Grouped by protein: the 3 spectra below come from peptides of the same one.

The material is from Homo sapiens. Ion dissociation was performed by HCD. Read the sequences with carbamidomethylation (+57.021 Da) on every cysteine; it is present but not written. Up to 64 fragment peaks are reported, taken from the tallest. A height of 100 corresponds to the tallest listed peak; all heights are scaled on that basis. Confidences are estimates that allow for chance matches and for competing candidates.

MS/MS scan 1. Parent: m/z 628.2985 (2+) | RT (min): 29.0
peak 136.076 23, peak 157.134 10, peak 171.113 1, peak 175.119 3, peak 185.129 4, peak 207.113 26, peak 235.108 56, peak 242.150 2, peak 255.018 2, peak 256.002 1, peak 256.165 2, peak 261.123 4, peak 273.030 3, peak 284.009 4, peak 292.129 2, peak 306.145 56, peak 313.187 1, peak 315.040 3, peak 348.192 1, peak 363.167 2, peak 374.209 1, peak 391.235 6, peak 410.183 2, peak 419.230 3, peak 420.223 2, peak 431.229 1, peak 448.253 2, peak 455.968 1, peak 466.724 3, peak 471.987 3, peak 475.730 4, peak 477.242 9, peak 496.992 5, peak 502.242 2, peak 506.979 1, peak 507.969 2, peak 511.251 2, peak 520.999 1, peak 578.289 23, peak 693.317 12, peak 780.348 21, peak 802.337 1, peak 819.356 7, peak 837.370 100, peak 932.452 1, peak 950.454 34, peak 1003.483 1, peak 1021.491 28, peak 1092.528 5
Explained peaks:
136.076: Imm-Y
157.134: internal-AL-CO
171.113: internal-LG
175.119: y1
185.129: internal-AL
207.113: a2
235.108: b2
242.150: internal-ALG
256.165: internal-AAL
306.145: b3
313.187: internal-AALG
391.235: a4
410.183: y9-H2O++
419.230: b4
420.223: y4
466.724: y10-H2O++
475.730: y10++
477.242: y5
502.242: y11-H2O++
511.251: y11++
578.289: y6
693.317: y7
780.348: y8
819.356: y9-H2O
837.370: y9
932.452: y10-H2O
950.454: y10
1003.483: y11-H2O
1021.491: y11
1092.528: y12
Match: YAALGSDTGGSTR
Reliability: 0.99

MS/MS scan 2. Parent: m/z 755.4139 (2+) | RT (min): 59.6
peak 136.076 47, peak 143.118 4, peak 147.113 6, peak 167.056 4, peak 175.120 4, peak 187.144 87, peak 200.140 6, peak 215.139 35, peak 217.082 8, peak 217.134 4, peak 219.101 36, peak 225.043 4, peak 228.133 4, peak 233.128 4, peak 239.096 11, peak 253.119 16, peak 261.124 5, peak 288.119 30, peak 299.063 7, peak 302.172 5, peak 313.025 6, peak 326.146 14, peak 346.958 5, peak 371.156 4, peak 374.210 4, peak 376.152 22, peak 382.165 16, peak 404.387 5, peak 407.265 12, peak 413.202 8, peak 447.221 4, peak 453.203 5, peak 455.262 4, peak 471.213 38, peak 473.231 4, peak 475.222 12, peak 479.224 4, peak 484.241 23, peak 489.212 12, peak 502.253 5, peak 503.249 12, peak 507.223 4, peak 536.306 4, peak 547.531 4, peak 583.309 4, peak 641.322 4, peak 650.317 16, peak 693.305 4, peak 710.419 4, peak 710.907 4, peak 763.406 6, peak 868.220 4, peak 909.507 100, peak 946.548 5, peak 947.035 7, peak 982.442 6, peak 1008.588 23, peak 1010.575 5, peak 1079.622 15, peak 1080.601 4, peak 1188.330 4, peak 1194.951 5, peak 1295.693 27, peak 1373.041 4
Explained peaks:
136.076: Imm-Y
147.113: y1
187.144: a2
215.139: b2
217.082: internal-SE
233.128: internal-PY-CO
261.124: internal-PY
288.119: internal-SEA
302.172: b3
374.210: internal-PYL
407.265: y3
413.202: b4-H2O
455.262: y7++
484.241: b5-H2O
502.253: b5
503.249: internal-PYLE
536.306: y4
583.309: b6-H2O
650.317: internal-PYLEF
763.406: internal-PYLEFI
909.507: y7
1008.588: y8
1079.622: y9
1295.693: y11
Match: TLSEAVPYLEFIK
Reliability: 0.99

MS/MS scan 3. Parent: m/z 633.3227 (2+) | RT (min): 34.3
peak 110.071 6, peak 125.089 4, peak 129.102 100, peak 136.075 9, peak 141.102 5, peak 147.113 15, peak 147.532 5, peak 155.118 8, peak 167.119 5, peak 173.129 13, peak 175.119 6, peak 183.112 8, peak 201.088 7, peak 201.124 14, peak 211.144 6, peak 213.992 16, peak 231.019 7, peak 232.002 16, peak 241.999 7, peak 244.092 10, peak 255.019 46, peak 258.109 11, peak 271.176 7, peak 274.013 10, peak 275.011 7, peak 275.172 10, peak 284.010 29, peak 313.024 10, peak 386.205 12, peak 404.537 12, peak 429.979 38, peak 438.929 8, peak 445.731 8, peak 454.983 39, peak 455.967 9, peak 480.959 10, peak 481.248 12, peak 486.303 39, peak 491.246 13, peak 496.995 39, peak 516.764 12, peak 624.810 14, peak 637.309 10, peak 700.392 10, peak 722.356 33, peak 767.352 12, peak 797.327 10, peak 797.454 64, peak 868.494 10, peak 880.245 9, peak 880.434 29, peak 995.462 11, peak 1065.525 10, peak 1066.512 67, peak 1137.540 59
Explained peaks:
129.102: y1-H2O
147.113: y1
183.112: b2-NH3
201.124: y2-NH3
258.109: internal-AAD
271.176: b3
275.172: y3
386.205: b4
491.246: y5
624.810: parent-NH3++
767.352: y7
880.434: y8
995.462: y9
1066.512: y10
1137.540: y11
Match: KAADLFESEGAK
Reliability: 0.99

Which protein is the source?
Glutamyl-tRNA(Gln) amidotransferase subunit A, mitochondrial (QRSL1, Q9H0R6).

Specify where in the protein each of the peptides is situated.
YAALGSDTGGSTR (185-197), KAADLFESEGAK (300-311), TLSEAVPYLEFIK (423-435).

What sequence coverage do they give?
38 of 528 residues, which is 7%.